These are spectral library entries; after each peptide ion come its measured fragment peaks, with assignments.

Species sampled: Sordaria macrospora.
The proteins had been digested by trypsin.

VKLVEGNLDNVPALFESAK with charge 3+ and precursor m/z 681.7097
141.1000 5
147.1128 1 y1+
169.0970 7 int. PA
186.1236 1
228.1701 3 b2+
229.1186 1 int. VE
230.0757 1 int. DN
282.1814 5 int. PAL
305.1813 4 y3+
341.2550 3 b3+
369.2497 3
401.2550 1
429.2509 2 int. PALF
432.2375 2
434.2225 4 y4+
440.3208 2 b4+
542.2948 1
558.2878 2 int. PALFE
569.3690 1 b5+
581.2933 10 y5+
643.2628 1
645.3209 2 int. PALFES
688.3647 1
694.3750 14 y6+
699.3582 1
716.3565 1
740.4296 1 b7+
741.4178 1
765.4135 14 y7+
853.5051 2 b8+
862.4691 100 y8+
968.5377 6 b9+
1064.5414 3
1075.5615 1 y10+
1082.5848 20 b10+
1181.6385 3 b11+
1182.6515 3 b11+ isotope
1614.1033 1
Confidence: confident, 99%

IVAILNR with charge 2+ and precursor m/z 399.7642
72.0814 17 imm(V)
86.0970 100 imm(L/I)
126.4751 1
137.1325 3
157.1335 5 int. AI-CO
171.1124 3 int. VA
175.1194 9 y1+
185.1284 3 int. AI
185.1650 94 a2+
213.1601 32 b2+
228.1342 1 int. LN
272.1359 6 y2-NH3+
284.1975 7 b3+
289.1606 3 y2+
301.7896 2
368.1918 3
369.2235 1
385.2178 4 y3-NH3+
402.2461 16 y3+
515.3313 13 y4+
569.3368 2 y5-NH3+
586.3679 97 y5+
685.4361 10 y6+
Confidence: confident, 99%

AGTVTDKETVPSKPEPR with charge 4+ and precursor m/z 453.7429
129.0660 6 b2+
129.1023 41
136.0755 6
155.1173 3
157.0966 3 int. PS-CO
159.0762 2 int. GT
173.1284 19 int. TV-CO
175.1190 5 y1+
185.0918 6 int. PS
196.4777 3
199.1082 2 int. PE-CO
201.1228 6 int. TV
212.1030 4 b3-H2O+
212.1385 5
216.1341 9 int. SK
226.1174 3
227.1027 3 int. PE
230.1145 4 b3+
240.1343 5
249.6374 9 y4++
255.1454 4 y2-NH3+
270.8196 4 y7+++
272.1713 51 y2+
283.1754 7
301.8013 4
311.1709 2 b4-H2O+
345.1758 3 int. TDK
362.1801 2
367.2083 3
371.1819 3
424.9703 4
431.4787 3
456.2048 4
458.2610 2 int. KETV
474.2184 4 int. TDKE
495.2640 7 y13+++
498.2667 73 y4+
528.2817 2 y14+++
539.2827 6 int. PSKPE
570.3037 3 y10++
573.2832 3
574.9688 4
575.2683 2
625.3671 22
626.3627 8 y5+
656.3238 7 b7-NH3+
674.3353 9
713.3970 15 y6+
792.4238 3 y7-H2O+
810.4467 100 y7+
814.3883 3
832.3999 4
885.4301 5 b9-H2O+
885.4540 2
903.4401 5 b9+
913.4597 5
931.4569 3
1010.5433 2 y9+
1267.6902 5 y11+
1382.7190 3 y12+
1465.7588 3 y13-H2O+
1483.7668 13 y13+
1713.8756 18
1740.9086 12 y16+
Confidence: confident, 99%

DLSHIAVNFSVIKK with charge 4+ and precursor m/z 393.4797
110.0676 10
113.1074 3
120.0808 93 imm(F)
129.1021 52 y1-H2O+
130.0863 8 y1-NH3+
138.0908 3
141.1020 14
143.1181 5
147.1126 12 y1+
156.1021 8
157.1341 3 int. IA-CO
159.0918 6
159.1125 6 int. SV-CO
183.1127 8
184.0966 3
185.1283 5 int. IA
187.1075 5 int. SV
201.1232 100 a2+
207.1126 3
208.0722 5
214.1182 5 int. VN
217.0963 3
223.1558 3 int. HI-CO
225.0981 30 int. SH
229.1180 6 b2+
234.1236 9
242.1861 16 int. IK
251.1498 10 int. HI
257.1974 5 y2-H2O+
275.2074 25 y2+
316.1639 4
331.1395 3
338.1818 25 int. LSH
350.1816 4
361.2330 5 y6++
388.2911 24 y3+
409.2185 29 int. SHIA
418.1736 5
418.2520 4 y7++
419.2404 8
435.1978 3 b4-H2O+
453.2085 6 b4+
480.2913 3
487.3601 29 y4+
506.2705 3
508.2880 21
531.2550 5
566.2904 5 b5+
574.3920 44 y5+
577.3060 4
598.2920 5
602.2902 7
622.3309 22
623.3246 3
637.3295 10 b6+
711.3741 5
721.4596 17 y6+
731.4430 3
736.3959 9 b7+
769.4091 5
818.4777 4 y7-NH3+
835.5070 11 y7+
850.4414 7 b8+
1342.7839 6 y12+
Confidence: confident, 99%